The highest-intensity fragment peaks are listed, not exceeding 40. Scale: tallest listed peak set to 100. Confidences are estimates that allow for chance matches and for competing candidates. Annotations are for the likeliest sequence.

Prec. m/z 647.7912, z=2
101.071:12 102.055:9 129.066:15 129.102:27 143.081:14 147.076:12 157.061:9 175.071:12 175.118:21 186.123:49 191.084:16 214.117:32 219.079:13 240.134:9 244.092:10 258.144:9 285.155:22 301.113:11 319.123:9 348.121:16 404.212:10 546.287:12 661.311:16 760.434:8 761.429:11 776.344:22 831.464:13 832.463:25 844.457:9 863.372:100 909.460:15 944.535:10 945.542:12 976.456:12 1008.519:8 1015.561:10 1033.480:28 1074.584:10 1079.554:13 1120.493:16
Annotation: 175.118 -> y(1) +R | 546.287 -> y(4) +EIE | 661.311 -> y(5) +D | 776.344 -> y(6) +D | 863.372 -> y(7) +S | 976.456 -> y(8) +L | 1033.480 -> y(9) +G | 175.071 -> b(2) +SS | 319.123 -> b(4) +SG | 157.061 -> b(2)-H2O | 244.092 -> b(3)-H2O | 301.113 -> b(4)-H2O | 147.076 -> a(2) | 240.134 -> internal SGL-H2O | 258.144 -> internal SGL | 102.055 -> imm E
Suggested sequence: SSSGLSDDEIER (0.99)
Modified residues: none; Theoretical neutral mass: 1293.5685 Da; Mass error: -0.5 ppm; Cleavages seen: 8 of 11; Measured neutral mass: 1293.568 Da; Order not fixed by the main ion series: E9-E11

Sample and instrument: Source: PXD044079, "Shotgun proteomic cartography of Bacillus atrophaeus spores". The biological material was derived from Bacillus atrophaeus ATCC 9372. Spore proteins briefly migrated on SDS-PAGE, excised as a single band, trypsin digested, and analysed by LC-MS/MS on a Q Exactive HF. Sample conditions: strain: ATCC 9372; material: spores; extract: SDS-PAGE single band, trypsin digest. The proteins were cleaved with trypsin. Source instrument: Q Exactive HF.